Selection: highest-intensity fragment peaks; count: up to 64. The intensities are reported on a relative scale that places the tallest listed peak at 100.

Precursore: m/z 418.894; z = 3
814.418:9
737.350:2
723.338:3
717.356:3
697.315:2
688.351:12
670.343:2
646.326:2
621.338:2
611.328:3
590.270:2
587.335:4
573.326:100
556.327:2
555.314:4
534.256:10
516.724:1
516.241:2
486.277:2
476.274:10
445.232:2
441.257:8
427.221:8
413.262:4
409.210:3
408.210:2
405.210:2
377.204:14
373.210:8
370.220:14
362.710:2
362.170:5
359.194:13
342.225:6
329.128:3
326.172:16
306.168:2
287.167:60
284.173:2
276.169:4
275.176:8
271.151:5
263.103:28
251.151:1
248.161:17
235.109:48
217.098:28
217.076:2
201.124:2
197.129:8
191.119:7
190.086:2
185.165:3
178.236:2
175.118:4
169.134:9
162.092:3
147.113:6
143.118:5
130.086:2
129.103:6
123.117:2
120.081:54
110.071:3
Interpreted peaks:
129.103: y1-H2O
130.086: y1-NH3
147.113: y1
271.151: b2
342.225: a3
370.220: b3
373.210: y3
413.262: a4
441.257: b4
646.326: y5
717.356: y6
814.418: y7
Candidates:
1) RNVAPAC[+57.0215]LPEK (prob. 0.90)
Molecular formula: C53H91N17O16S
Theoretical neutral mass: 1253.6550 Da
Explained intensity: 12%
Bond coverage: 7 of 10
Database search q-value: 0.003
Order taken from the database: R1-N2, C7-L8, P9-E10
Probable second peptide in the scan: FDPVETK/2 at m/z 418.21, with y2 248.161, b2 263.103, y3 377.204, y4 476.274, y5 573.326, y6 688.351

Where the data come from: The proteins underwent trypsin digestion. Mass spectrometer: Orbitrap Fusion Lumos. Fragmentation method: HCD.